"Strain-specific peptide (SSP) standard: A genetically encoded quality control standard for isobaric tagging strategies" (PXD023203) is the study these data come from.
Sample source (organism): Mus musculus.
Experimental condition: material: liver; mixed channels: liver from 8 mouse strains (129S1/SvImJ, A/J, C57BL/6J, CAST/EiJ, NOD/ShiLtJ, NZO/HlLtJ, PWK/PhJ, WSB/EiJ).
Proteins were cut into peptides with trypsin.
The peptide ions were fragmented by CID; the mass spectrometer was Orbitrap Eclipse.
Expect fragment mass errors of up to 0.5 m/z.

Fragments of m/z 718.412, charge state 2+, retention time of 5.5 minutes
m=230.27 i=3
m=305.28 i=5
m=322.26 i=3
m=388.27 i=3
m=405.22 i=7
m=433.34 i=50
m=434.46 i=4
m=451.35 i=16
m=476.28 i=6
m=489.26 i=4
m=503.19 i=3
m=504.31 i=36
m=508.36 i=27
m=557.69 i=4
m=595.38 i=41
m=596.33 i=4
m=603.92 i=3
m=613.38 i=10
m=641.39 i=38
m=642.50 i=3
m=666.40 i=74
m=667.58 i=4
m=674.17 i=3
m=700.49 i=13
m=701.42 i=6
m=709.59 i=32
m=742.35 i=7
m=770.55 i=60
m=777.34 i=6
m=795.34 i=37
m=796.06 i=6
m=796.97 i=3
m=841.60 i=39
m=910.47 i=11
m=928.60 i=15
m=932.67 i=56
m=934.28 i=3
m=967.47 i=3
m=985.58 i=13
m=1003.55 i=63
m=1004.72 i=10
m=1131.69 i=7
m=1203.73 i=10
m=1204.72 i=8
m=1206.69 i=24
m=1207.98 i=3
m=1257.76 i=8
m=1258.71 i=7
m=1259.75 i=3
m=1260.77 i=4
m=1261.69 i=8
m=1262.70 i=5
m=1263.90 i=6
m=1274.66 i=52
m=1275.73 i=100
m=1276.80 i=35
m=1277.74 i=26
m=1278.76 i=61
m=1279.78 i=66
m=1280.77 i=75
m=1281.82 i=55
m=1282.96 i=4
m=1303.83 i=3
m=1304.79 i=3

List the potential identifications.
(tmtpro)-QAHEASGK(tmtpro)
Certainty: firm
Competing matches: none close

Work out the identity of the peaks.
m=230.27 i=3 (?)
m=305.28 i=5 (?)
m=322.26 i=3 (?)
m=388.27 i=3 (?)
m=405.22 i=7 (a(1))
m=433.34 i=50 (b(1))
m=434.46 i=4 (b(1) M+1)
m=451.35 i=16 (y(1))
m=476.28 i=6 (a(2))
m=489.26 i=4 (?)
m=503.19 i=3 (?)
m=504.31 i=36 (b(2))
m=508.36 i=27 (y(2))
m=557.69 i=4 (?)
m=595.38 i=41 (y(3))
m=596.33 i=4 (y(3) M+1)
m=603.92 i=3 (?)
m=613.38 i=10 (a(3))
m=641.39 i=38 (b(3))
m=642.50 i=3 (b(3) M+1)
m=666.40 i=74 (y(4))
m=667.58 i=4 (y(4) M+1)
m=674.17 i=3 (?)
m=700.49 i=13 (?)
m=701.42 i=6 (?)
m=709.59 i=32 (prec-H2O 2+)
m=742.35 i=7 (?)
m=770.55 i=60 (b(4))
m=777.34 i=6 (?)
m=795.34 i=37 (y(5))
m=796.06 i=6 (?)
m=796.97 i=3 (?)
m=841.60 i=39 (b(5))
m=910.47 i=11 (b(6)-H2O)
m=928.60 i=15 (b(6))
m=932.67 i=56 (y(6))
m=934.28 i=3 (?)
m=967.47 i=3 (b(7)-H2O)
m=985.58 i=13 (b(7) or y(7)-H2O)
m=1003.55 i=63 (y(7))
m=1004.72 i=10 (y(7) M+1)
m=1131.69 i=7 (?)
m=1203.73 i=10 (?)
m=1204.72 i=8 (?)
m=1206.69 i=24 (?)
m=1207.98 i=3 (?)
m=1257.76 i=8 (?)
m=1258.71 i=7 (?)
m=1259.75 i=3 (?)
m=1260.77 i=4 (?)
m=1261.69 i=8 (?)
m=1262.70 i=5 (?)
m=1263.90 i=6 (?)
m=1274.66 i=52 (?)
m=1275.73 i=100 (?)
m=1276.80 i=35 (?)
m=1277.74 i=26 (?)
m=1278.76 i=61 (?)
m=1279.78 i=66 (?)
m=1280.77 i=75 (?)
m=1281.82 i=55 (?)
m=1282.96 i=4 (?)
m=1303.83 i=3 (?)
m=1304.79 i=3 (?)